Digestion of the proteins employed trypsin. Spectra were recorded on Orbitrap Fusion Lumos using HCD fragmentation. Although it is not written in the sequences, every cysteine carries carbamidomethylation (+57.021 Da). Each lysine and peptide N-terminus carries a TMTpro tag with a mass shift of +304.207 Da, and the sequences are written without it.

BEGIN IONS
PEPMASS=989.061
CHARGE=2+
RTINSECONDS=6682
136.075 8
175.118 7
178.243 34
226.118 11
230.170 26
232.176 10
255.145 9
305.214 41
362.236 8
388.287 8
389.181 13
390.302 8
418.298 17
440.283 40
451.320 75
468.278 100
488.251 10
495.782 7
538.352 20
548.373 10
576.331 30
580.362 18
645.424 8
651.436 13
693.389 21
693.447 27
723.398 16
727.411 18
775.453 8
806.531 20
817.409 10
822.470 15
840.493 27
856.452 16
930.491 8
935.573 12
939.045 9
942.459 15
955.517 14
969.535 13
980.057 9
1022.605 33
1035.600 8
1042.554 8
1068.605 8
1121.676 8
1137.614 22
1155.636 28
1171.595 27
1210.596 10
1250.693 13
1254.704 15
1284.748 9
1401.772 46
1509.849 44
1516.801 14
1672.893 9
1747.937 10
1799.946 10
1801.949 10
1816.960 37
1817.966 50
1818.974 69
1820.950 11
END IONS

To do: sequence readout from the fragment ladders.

With m/z 989.061 and charge 2+, the precursor has a neutral mass of 1976.107 Da.

y series | from C-terminus | start H2O + H+ (19.018):
y1 451.320: +432.302 = K(+304.21)
y2 580.362: +129.042 = E
y3 693.447: +113.085 = L/I
y4 806.531: +113.084 = L/I
y5 935.573: +129.042 = E
y6 1022.605: +87.032 = S
y7 1121.676: +99.071 = V
y8 1284.748: +163.072 = Y
y10 1509.849: +225.101 = a gap that may be P + Q (this step gives no order)
MH+ minus the last y ion: 467.27 = Y with the terminal +304.21

b ions read from the N-terminal end; the starting point is a proton (1.007):
b1 468.278: +467.271 = Y with the terminal +304.21
b3 693.389: +225.111 = a gap that may be P + Q (this step gives no order)
b4 856.452: +163.063 = Y
b5 955.517: +99.065 = V
b6 1042.554: +87.037 = S
b7 1171.595: +129.041 = E

Partial sequence: Y[225.111 Da]YVSELLEK. Any L could be I.

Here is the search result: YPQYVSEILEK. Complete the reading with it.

PQ accounts for the 225.111 gap (calc. 225.111).
The whole peptide comes to 1976.112 Da, against 1976.107 measured.

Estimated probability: 99%
Peak assignments: 451.320 y1; 580.362 y2; 693.447 y3; 806.531 y4; 935.573 y5; 1022.605 y6; 1121.676 y7; 1284.748 y8; 1509.849 y10; 468.278 b1; 693.389 b3; 856.452 b4; 955.517 b5; 1042.554 b6; 1171.595 b7; 440.283 a1; 980.057 parent-H2O++; 389.181 internal-PQY; 488.251 internal-PQYV; 136.075 imm. Y; 305.214 intact tag